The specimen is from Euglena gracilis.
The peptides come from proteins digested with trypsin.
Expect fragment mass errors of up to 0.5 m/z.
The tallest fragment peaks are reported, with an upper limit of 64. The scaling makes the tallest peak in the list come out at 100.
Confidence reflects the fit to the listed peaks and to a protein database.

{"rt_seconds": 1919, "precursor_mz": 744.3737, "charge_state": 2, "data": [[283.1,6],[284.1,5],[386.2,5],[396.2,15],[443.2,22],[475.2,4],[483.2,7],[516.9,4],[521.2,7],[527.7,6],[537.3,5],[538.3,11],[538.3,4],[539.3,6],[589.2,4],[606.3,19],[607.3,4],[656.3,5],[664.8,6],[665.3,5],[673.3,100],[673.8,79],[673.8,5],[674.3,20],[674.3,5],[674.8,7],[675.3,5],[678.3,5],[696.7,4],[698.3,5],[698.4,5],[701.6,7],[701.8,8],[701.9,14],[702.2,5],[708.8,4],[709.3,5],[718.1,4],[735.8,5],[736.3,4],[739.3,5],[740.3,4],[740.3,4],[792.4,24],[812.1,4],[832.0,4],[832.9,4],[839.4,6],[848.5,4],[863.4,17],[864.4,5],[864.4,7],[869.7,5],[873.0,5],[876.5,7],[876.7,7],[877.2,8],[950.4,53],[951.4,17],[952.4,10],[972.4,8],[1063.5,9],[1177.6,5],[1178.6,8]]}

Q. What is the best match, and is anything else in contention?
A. {"AAPANLSAWYGPNR": "confident"}

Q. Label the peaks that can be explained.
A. {"a4": 283.1, "y3": 386.2, "y4": 443.2, "b6-NH3": 521.2, "b6": 538.3, "y5": 606.3, "y12 2+": 673.3, "b8-H2O": 678.3, "y13 2+": 708.8, "y6": 792.4, "y7": 863.4, "y8": 950.4, "y8 iso1": 951.4, "y9": 1063.5, "y10": 1177.6}

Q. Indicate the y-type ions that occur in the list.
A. y3, y4, y5, y6, y7, y8, y9, y10, y12 and y13.